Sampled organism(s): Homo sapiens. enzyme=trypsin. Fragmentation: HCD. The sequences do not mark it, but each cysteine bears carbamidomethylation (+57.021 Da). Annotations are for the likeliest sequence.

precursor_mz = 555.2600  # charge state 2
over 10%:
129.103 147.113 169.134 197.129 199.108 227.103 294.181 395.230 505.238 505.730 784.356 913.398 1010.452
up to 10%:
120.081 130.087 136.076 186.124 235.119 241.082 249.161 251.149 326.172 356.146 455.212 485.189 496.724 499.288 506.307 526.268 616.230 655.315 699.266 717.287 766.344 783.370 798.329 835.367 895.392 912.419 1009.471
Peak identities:
  147.113 y(1)
  294.181 y(2)
  395.230 y(3)
  526.268 y(4)
  655.315 y(5)
  784.356 y(6)
  913.398 y(7)
  1010.452 y(8)
  505.730 y(8)^2+
  197.129 b(2)
  326.172 b(3)
  455.212 b(4)
  129.103 y(1)-H2O
  130.087 y(1)-NH3
  766.344 y(6)-H2O
  895.392 y(7)-H2O
  496.724 y(8)-H2O^2+
  798.329 b(7)-H2O
  169.134 a(2)
  199.108 int PE-CO
  227.103 int PE
  356.146 int PEE
  485.189 int PEEQ[Deamidated]
  616.230 int PEEQ[Deamidated]M
  120.081 Imm-F
Suggested sequence: VPEEQ[Deamidated]MTFK
Estimated confidence: 90%
Could also be: none close
Modified residues: deamidation on Q5
Chemical formula: C49H76N10O17S
Error: -5.1 ppm
Explained intensity: 89%
Protein: Fibroblast growth factor receptor 2 (FGFR2, P21802)
Protein positions: 593-601
Measured neutral mass: 1108.505 Da
Order taken from the database: none